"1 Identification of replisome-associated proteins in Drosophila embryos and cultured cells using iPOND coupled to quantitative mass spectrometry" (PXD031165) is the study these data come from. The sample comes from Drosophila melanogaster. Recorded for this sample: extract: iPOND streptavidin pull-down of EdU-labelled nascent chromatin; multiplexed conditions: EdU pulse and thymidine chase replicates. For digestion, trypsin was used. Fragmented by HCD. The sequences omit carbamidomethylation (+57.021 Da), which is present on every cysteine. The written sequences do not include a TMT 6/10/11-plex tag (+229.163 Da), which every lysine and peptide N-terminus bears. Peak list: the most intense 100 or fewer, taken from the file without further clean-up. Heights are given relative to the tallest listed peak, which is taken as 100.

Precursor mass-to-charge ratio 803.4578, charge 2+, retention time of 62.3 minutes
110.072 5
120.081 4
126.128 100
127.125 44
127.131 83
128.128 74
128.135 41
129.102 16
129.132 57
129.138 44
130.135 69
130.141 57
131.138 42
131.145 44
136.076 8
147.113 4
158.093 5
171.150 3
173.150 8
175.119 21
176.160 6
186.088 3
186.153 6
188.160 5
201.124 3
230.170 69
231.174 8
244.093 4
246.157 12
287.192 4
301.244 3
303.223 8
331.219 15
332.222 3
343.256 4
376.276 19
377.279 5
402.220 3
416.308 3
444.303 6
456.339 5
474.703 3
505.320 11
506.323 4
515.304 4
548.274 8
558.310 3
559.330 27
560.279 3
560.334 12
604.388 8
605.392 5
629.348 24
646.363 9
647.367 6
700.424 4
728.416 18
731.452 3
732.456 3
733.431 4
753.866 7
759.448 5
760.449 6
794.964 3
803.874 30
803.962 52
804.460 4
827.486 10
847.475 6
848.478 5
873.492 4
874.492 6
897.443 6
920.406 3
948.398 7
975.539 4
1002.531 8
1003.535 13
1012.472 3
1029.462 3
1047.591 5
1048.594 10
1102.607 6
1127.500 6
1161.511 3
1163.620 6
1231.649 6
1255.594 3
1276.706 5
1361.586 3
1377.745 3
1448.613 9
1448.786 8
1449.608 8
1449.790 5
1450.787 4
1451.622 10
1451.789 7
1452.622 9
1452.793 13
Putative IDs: {"TIDSLNEVEK": 0.99}
Modified residues: only the fixed ones
Error: -1.0 ppm
Bond coverage: 9 of 9
Protein: 26S proteasome non-ATPase regulatory subunit 1 (Rpn2, Q9V3P6)
Position in protein: 322-331
Taxon: Drosophila melanogaster
Observed mass: 1604.901 Da
Residues whose order the peaks leave open: none
What each peak is:
126.128,tag reporter
127.131,tag reporter
128.128,tag reporter
130.135,tag reporter
230.170,intact tag
130.141,tag reporter
129.132,tag reporter
131.145,tag reporter
127.125,tag reporter
129.138,tag reporter
131.138,tag reporter
128.135,tag reporter
559.330,b3
629.348,y9-H2O++
376.276,y1
331.219,b1
560.334,b3 M+1
505.320,y2
646.363,b4
1002.531,b7
231.174,intact tag M+1
604.388,y3
303.223,a1
444.303,b2
647.367,b4 M+1
847.475,y5
848.478,y5 M+1
759.448,b5
377.279,y1 M+1
605.392,y3 M+1
1047.591,y7
873.492,b6
506.323,y2 M+1
733.431,y4
332.222,b1 M+1
731.452,a5
416.308,a2
732.456,a5 M+1